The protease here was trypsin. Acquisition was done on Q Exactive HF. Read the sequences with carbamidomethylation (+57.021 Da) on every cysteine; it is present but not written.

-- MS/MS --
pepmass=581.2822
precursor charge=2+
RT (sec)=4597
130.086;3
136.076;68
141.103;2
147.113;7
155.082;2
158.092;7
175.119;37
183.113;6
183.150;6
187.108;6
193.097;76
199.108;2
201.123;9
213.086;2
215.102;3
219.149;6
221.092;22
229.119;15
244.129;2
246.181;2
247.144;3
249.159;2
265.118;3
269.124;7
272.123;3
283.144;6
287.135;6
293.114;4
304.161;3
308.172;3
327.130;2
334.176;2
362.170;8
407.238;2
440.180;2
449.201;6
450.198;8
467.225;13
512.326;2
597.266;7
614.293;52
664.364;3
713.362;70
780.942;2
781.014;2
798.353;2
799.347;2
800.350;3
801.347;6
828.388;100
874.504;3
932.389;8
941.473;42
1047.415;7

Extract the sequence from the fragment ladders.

Neutral mass 1160.550 Da (precursor m/z 581.2822, 2+).

y series, C-terminal residue first, counted from water plus a proton (19.018):
y1 175.119: +156.101 = R
y2 304.161: +129.042 = E
y3 467.225: +163.064 = Y
y4 614.293: +147.068 = F
y5 713.362: +99.069 = V
y6 828.388: +115.026 = D
y7 941.473: +113.085 = L/I
Subtracting the last y ion from MH+: 220.08 = a gap (could be G + Y, in either order)

From a start of one proton (1.007), the b ions read from the N-terminal end:
b2 221.092: +220.085 = a gap (could be G + Y, in either order)
b3 334.176: +113.084 = L/I
b4 449.201: +115.025 = D

These steps get as far as <gap 220.085>LDVFYER, leaving the gaps open. Leu and Ile weigh the same, so both are written L.

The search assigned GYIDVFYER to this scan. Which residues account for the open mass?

220.085 Da is GY, whose residues add up to 220.085.
Whole peptide: calculated 1160.550 Da, measured 1160.550.

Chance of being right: 0.99
Peak identities: 136.076 Imm-Y | 158.092 y1-NH3 | 175.119 y1 | 187.108 int DV-CO | 193.097 a2 | 201.123 int ID-CO | 215.102 int DV | 219.149 int VF-CO | 221.092 b2 | 229.119 int ID | 247.144 int VF | 265.118 int YE-CO | 287.135 y2-NH3 | 293.114 int YE | 304.161 y2 | 334.176 b3 | 362.170 int DVF | 440.180 int FYE | 449.201 b4 | 450.198 y3-NH3 | 467.225 y3 | 597.266 y4-NH3 | 614.293 y4 | 713.362 y5 | 828.388 y6 | 941.473 y7